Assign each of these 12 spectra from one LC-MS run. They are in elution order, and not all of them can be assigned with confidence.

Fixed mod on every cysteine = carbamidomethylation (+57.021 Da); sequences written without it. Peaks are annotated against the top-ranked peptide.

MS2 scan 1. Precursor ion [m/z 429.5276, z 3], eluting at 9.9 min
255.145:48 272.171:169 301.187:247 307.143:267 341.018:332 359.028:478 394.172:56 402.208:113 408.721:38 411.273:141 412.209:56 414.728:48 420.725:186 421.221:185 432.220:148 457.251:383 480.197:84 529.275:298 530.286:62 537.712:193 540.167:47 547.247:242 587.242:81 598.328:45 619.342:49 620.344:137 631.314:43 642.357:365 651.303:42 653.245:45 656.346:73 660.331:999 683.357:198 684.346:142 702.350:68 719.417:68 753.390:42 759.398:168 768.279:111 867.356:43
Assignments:
y2: 307.143
y6 2+: 394.172
y8 2+: 480.197
y9 2+: 537.712
y10 2+: 587.242
ID: LVDGDHDIDCK
Est. probability: 0.90
Likely interfering peptide: VVIDQER (2+), giving y3 432.220, y4 547.247, y5 660.331, y6 759.398

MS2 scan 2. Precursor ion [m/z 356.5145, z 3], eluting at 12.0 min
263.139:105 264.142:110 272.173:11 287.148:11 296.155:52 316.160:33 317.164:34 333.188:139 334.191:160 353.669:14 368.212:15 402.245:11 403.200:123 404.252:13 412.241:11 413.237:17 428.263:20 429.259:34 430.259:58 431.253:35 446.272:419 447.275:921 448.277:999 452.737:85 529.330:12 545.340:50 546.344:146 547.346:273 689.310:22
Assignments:
b2: 263.139
y4-H2O 2+: 287.148
y4 2+: 296.155
y5 2+: 353.669
y6 2+: 403.200
y7 2+: 452.737
y5-NH3: 689.310
ID: YVVDEMRR
Est. probability: 0.90

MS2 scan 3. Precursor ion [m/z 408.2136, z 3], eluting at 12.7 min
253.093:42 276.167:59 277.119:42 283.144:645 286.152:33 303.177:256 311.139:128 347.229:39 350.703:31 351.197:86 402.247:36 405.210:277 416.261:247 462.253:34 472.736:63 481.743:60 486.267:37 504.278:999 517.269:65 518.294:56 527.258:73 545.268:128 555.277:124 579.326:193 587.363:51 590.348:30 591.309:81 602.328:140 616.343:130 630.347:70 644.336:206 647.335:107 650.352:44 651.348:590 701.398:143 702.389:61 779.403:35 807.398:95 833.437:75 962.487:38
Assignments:
y3: 347.229
y6-H2O 2+: 350.703
y6-NH3 2+: 351.197
y4: 462.253
y8-H2O 2+: 472.736
y8 2+: 481.743
y9 2+: 555.277
y5: 590.348
y7: 833.437
y8: 962.487
ID: LFEDQKDSIK
Est. probability: 0.90

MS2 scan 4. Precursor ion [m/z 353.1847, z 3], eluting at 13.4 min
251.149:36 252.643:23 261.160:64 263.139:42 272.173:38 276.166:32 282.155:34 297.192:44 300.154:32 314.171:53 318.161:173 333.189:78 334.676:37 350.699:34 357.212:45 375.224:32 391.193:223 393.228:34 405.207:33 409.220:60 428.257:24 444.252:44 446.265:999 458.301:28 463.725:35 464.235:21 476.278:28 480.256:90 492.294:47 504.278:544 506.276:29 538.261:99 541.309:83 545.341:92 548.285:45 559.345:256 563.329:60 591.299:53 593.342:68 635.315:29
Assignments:
y6 2+: 350.699
y3: 393.228
y8-H2O 2+: 463.725
y4: 492.294
y5: 563.329
ID: LEDHAVFAR
Est. probability: 0.90

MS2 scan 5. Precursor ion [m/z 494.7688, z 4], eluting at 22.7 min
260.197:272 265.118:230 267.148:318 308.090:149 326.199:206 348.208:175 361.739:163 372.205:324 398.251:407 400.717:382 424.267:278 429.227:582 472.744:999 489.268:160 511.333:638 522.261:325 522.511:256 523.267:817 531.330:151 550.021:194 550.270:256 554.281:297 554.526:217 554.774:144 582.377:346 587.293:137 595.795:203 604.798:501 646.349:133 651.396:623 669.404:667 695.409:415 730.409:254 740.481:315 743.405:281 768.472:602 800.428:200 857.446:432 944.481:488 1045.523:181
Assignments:
internal-YT: 265.118
b7-H2O 2+: 326.199
y6 2+: 372.205
b4: 398.251
y7 2+: 400.717
y8 2+: 429.227
y9 2+: 472.744
b5: 511.333
y10 2+: 523.267
y4: 531.330
b6: 582.377
y11-H2O 2+: 595.795
y11 2+: 604.798
y5: 646.349
b7-H2O: 651.396
b7: 669.404
a8: 740.481
y6: 743.405
b8: 768.472
y7: 800.428
y8: 857.446
y9: 944.481
y10: 1045.523
ID: RGLALASVYTSGGPDDLKR
Est. probability: 0.99

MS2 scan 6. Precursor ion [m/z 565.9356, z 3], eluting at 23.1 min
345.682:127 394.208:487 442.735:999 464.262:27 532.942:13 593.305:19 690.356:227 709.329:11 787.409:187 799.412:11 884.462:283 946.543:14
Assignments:
b6: 709.329
ID: AAHWGWPNTYTYTK
Est. probability: 0.60
Likely interfering peptide: VFPPPEAFAR (2+), giving y4 464.262, y5 593.305, y6 690.356, y7 787.409, y8 884.462

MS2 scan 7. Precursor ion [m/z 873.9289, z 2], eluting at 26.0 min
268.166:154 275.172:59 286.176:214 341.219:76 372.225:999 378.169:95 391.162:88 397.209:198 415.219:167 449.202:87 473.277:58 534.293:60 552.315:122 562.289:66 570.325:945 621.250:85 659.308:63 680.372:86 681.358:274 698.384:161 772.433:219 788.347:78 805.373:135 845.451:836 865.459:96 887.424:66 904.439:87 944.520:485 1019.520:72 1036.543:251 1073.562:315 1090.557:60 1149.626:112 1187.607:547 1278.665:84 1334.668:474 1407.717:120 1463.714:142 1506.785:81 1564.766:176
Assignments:
b3-H2O: 268.166
b3: 286.176
b4-NH3: 397.209
ID: TIAQDEASSVVWGMPR
Est. probability: 0.60

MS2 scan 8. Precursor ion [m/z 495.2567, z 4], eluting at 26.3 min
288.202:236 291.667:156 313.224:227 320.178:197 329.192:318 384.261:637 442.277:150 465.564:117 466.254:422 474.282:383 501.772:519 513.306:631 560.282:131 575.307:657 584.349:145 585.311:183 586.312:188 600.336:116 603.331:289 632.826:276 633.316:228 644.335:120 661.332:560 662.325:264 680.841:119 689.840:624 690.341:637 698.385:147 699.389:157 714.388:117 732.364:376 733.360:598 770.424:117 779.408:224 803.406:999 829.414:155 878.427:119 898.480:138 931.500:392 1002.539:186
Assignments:
y2: 288.202
b6-H2O 2+: 291.667
b3: 313.224
b7-H2O 2+: 320.178
b4: 384.261
y7 2+: 466.254
y3: 474.282
y8 2+: 501.772
b5: 513.306
y9 2+: 575.307
y4-H2O: 585.311
b6: 600.336
y4: 603.331
y10 2+: 632.826
y11 2+: 661.332
y12-H2O 2+: 680.841
y12 2+: 689.840
y12 2+ 13C: 690.341
b8: 714.388
y5: 732.364
y13 2+: 733.360
y6: 803.406
b9: 829.414
y7: 931.500
y8: 1002.539
ID: KALAESGGDFAKAEEWLR
Est. probability: 0.99

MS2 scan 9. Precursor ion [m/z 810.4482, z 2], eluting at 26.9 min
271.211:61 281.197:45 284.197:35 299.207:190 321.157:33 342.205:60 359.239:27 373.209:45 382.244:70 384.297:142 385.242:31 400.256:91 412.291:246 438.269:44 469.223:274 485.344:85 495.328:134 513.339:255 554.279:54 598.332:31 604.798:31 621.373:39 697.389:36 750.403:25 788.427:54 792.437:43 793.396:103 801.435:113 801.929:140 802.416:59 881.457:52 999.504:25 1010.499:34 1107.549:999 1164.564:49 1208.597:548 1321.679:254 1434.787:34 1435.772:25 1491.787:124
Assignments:
a3: 271.211
b3-H2O: 281.197
internal-GII: 284.197
b3: 299.207
y3: 359.239
a4: 384.297
internal-GIIT: 385.242
b4: 412.291
a5: 485.344
b5-H2O: 495.328
b5: 513.339
y9 2+: 554.279
y10 2+: 604.798
y5: 621.373
p-H2O 2+: 801.435
p-NH3 2+: 801.929
y7: 881.457
y8: 1010.499
y9: 1107.549
y10: 1208.597
y11: 1321.679
y13: 1491.787
ID: KGIITPEMEYVALR
Est. probability: 0.99

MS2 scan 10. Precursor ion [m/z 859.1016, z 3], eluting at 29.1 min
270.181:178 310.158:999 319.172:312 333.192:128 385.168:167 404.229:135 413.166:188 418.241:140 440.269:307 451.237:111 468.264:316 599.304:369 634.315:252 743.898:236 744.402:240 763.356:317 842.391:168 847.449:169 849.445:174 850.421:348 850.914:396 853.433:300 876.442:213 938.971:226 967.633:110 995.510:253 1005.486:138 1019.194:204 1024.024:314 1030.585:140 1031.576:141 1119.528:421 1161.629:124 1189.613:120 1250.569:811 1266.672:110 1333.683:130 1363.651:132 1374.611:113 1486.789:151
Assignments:
b4-NH3: 413.166
y13 2+: 743.898
y13 2+ 13C: 744.402
p-NH3 3+: 853.433
y17 2+: 938.971
y18 2+: 995.510
y19 2+: 1024.024
y9: 1030.585
y10: 1161.629
y13: 1486.789
ID: QSVDVGITSSDPEVMGSLDKELIR
Est. probability: 0.90

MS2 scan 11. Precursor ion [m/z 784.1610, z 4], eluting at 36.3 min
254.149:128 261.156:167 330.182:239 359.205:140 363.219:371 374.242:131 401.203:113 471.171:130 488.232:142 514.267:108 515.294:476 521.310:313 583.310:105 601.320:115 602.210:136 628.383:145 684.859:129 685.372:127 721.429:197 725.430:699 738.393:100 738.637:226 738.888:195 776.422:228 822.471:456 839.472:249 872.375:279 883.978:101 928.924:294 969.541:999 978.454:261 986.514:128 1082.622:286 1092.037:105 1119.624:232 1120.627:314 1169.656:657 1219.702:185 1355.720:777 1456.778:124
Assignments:
internal-GVP: 254.149
y3: 359.205
y7 2+: 363.219
internal-PEED: 471.171
y5: 515.294
internal-PEEDM: 602.210
y6: 628.383
y7: 725.430
y8: 839.472
ID: ILPEEDMPYLEDGRPVDIVLNPLGVPSR
Est. probability: 0.60

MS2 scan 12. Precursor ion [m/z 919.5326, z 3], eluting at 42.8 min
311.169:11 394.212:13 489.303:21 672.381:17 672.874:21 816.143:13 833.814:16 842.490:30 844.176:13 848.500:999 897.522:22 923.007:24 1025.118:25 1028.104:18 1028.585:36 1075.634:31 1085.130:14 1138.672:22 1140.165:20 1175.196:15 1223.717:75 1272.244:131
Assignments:
b3: 311.169
y5: 489.303
y24 3+: 816.143
y25 3+: 848.500
y17 2+: 897.522
y20 2+: 1025.118
y21 2+: 1075.634
y12: 1138.672
y23 2+: 1175.196
y24 2+: 1223.717
y25 2+: 1272.244
ID: NVPPAQTALAWLLSRPAVTAPIIGATK
Est. probability: 0.90

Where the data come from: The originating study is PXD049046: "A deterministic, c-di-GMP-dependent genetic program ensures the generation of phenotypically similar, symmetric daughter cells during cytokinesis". Derived from Myxococcus xanthus. Experimental condition: material: cells; treatment: biotin 100 µM and cephalexin 35 µg/ml; time: 4 h; medium: 1% CTT liquid medium; extract: streptavidin enrichment of biotinylated proteins, on-bead tryptic digest. The protease here was trypsin. Mass spectrometer: Orbitrap Exploris 480. Fragmentation method: HCD.